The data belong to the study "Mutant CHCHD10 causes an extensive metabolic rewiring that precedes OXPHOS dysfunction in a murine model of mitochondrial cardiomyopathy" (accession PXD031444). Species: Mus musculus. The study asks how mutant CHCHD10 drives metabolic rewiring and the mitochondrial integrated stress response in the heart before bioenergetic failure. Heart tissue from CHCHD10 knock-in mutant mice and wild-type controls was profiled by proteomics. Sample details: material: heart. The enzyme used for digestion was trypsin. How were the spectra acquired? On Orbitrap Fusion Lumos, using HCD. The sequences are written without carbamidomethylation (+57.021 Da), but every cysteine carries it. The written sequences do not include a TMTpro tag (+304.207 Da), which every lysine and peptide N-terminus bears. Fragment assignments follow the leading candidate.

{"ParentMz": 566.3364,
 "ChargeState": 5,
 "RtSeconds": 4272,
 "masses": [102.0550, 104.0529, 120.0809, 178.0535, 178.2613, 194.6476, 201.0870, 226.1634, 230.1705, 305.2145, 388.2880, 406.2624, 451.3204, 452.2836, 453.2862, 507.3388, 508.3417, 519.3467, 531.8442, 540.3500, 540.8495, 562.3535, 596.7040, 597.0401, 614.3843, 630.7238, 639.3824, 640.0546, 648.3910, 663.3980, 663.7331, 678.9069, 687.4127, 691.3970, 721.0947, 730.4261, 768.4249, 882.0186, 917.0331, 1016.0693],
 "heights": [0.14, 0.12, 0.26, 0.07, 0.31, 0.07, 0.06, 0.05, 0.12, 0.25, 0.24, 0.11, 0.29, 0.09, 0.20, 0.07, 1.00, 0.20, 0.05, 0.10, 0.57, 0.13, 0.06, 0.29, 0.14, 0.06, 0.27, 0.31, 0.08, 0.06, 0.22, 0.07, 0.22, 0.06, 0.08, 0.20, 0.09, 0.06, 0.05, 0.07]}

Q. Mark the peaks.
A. 451.32 is y1 | 226.16 is y1^2+ | 508.34 is y2 | 639.38 is y3 | 768.42 is y4 | 406.26 is b1 | 519.35 is b2 | 648.39 is b3 | 540.85 is b4^2+ | 614.38 is b5^2+ | 678.91 is b6^2+ | 597.04 is b7^3+ | 640.05 is b8^3+ | 663.73 is b9^3+ | 687.41 is b10^3+ | 730.43 is b11^3+ | 531.84 is b4-H2O^2+ | 201.09 is EA internal | 562.35 is EK internal | 691.40 is EKE internal | 102.06 is imm(E) | 104.05 is imm(M) | 120.08 is imm(F) | 305.21 is cleaved tag

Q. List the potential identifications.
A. TIEKFEKEAAEMGK - very strong

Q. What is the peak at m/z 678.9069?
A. What appears at m/z 678.9069 is b6^2+, namely the first 6 residues (TIEKFE), charge 2+.